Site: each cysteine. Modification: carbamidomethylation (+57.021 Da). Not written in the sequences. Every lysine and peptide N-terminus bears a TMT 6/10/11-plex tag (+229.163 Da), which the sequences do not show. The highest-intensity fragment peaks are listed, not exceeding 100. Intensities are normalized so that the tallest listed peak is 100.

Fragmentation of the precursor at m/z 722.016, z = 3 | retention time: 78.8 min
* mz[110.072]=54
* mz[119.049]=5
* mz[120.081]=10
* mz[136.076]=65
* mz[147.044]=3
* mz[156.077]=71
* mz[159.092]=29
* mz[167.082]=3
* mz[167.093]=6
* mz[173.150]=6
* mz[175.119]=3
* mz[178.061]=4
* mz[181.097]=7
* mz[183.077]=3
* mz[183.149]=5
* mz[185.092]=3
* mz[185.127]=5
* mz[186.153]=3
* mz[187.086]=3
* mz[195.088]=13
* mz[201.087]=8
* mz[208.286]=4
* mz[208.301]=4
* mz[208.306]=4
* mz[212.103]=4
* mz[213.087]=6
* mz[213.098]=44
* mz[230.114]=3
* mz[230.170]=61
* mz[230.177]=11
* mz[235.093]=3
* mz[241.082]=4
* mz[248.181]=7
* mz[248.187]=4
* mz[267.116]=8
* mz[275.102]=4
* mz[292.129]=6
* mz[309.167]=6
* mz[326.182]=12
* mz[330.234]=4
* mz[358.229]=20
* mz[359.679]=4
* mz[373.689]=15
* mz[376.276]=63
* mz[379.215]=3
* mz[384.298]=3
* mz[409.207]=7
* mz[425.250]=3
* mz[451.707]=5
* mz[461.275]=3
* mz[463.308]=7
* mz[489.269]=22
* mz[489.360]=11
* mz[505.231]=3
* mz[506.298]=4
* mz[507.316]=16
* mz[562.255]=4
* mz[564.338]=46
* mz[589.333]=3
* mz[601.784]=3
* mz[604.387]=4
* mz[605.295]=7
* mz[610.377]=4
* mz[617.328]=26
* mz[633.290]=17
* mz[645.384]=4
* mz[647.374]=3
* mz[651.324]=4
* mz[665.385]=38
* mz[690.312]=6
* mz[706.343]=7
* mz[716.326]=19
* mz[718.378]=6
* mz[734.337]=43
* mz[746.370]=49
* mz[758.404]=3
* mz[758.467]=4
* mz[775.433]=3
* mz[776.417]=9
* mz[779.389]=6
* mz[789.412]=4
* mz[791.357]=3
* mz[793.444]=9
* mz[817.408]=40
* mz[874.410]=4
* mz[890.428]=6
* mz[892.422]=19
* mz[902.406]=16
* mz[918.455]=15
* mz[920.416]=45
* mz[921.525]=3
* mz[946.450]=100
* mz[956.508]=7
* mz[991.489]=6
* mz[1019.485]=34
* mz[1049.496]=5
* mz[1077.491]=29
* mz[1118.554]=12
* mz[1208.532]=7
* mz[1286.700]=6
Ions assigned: [(376.276, "y_1 +K"), (507.316, "y_2 +M"), (564.338, "y_3 +G"), (665.385, "y_4 +T"), (793.444, "y_5 +Q"), (956.508, "y_6 +Y"), (358.229, "b_1 +Q"), (489.269, "b_2 +M"), (617.328, "b_3 +Q"), (746.370, "b_4 +E"), (817.408, "b_5 +A"), (946.450, "b_6 +E"), (1077.491, "b_7 +M"), (1208.532, "b_8 +M"), (647.374, "y_4-H2O"), (775.433, "y_5-H2O"), (776.417, "y_5-NH3"), (330.234, "a_1"), (461.275, "a_2"), (589.333, "a_3"), (718.378, "a_4"), (789.412, "a_5"), (918.455, "a_6"), (1049.496, "a_7"), (183.077, "internal EA-H2O"), (201.087, "internal EA"), (212.103, "internal QT-H2O"), (230.114, "internal QT"), (292.129, "internal YQ"), (136.076, "Imm-Y"), (230.170, "tag ion")]
Candidate peptides:
1) QMQEAEMMYQTGMK (0.99)
Modified residues: only the fixed ones
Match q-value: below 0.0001
Protein match: Protein sel-1 homolog 1 (SEL1L, Q9UBV2)
Protein positions: 179-192
Species: Homo sapiens
Precursor neutral mass: 2163.026 Da

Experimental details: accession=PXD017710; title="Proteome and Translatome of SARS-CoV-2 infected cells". Sample species: Homo sapiens. Sample conditions: run type: fraction series; material: cells; fraction: 4. Peptides were generated by digestion with trypsin. Note that the data were acquired on Q Exactive HF with HCD fragmentation.